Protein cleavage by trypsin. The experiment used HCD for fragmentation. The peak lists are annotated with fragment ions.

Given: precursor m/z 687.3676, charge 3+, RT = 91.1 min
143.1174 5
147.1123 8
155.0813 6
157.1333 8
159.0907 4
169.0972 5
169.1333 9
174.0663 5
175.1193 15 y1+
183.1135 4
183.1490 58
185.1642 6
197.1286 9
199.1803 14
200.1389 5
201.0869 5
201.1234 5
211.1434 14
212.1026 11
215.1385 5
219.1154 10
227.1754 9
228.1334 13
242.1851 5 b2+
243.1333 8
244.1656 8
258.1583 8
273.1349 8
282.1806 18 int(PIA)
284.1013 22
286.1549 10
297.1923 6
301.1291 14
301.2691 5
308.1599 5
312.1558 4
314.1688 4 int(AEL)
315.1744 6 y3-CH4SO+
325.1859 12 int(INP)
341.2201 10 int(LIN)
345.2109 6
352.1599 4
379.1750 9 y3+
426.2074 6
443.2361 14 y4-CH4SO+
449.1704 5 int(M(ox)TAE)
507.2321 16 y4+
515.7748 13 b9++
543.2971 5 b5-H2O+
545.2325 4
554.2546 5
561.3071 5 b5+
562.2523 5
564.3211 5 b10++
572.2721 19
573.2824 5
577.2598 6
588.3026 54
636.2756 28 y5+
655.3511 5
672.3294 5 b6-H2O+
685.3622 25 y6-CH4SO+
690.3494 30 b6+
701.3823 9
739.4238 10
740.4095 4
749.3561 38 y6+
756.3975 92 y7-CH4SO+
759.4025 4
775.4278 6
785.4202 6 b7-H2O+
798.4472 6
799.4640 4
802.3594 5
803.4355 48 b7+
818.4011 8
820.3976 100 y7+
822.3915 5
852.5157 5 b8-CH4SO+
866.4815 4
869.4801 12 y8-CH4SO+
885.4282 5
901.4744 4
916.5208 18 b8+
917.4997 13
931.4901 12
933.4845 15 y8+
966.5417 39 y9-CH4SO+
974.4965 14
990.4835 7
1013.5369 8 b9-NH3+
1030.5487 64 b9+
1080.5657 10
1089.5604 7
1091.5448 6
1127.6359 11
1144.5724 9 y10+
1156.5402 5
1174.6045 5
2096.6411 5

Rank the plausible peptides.
IKM(ox)TAELINPIAIEQGM(ox)R (prob. 99%)

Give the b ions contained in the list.
b2, b5, b6, b7, b8, b9 and b10.

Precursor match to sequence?
The computed m/z is 687.3675; the error is therefore +0.2 ppm.

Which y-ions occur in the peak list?
y1, y3, y4, y5, y6, y7, y8 and y10.